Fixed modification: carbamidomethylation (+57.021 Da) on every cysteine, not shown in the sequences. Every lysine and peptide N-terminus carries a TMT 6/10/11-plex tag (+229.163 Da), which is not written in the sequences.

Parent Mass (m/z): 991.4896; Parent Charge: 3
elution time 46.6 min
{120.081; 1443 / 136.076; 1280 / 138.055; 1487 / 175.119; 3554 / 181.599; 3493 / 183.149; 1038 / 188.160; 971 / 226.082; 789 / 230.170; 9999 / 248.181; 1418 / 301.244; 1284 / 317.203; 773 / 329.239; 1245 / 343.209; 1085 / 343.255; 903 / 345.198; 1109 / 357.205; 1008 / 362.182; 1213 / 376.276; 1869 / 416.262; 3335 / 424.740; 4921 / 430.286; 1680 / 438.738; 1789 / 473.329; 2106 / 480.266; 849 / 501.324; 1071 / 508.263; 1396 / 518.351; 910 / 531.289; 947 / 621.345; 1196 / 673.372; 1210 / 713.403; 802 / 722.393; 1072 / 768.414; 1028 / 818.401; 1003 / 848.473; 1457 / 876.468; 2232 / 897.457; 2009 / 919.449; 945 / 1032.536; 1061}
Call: VTAM[Oxidation]EYLNGQDCSLLLTATDDGAIR
Certainty: 90%
Other contenders: none in contention
Modified residues: oxidation on M4 | Molecular formula: C122[13C]4H207N32[15N]O45S2 | Precursor error: -0.0 ppm | Bonds covered: 10 of 24 | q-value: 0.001 | Protein: Regulatory associated protein of MTOR, complex 1 (Rptor, D3ZDU2) | Protein positions: 1088-1112 | Taxon: Rattus norvegicus | Neutral mass: 2971.447 Da | Residues whose order the peaks leave open: M4-C12, S13-L15, A18-D20, G22-I24
Interpreted peaks: y_1 175.119, y_4 416.262, y_5 531.289, y_8 818.401, y_9 919.449, y_10 1032.536, y_13^2+ 673.372, b_1 329.239, b_2 430.286, b_3 501.324, y_12-NH3^2+ 621.345, b_5-CH4SO 713.403, b_6-CH4SO 876.468, a_1 301.244, a_3 473.329, Y immonium 136.076, cleaved tag 230.170

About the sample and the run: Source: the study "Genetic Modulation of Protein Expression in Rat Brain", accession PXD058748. Sample source (organism): Rattus norvegicus. Experimental condition: material: whole brain. The peptides result from digestion with trypsin. Fragmentation: HCD; instrument: Orbitrap Fusion.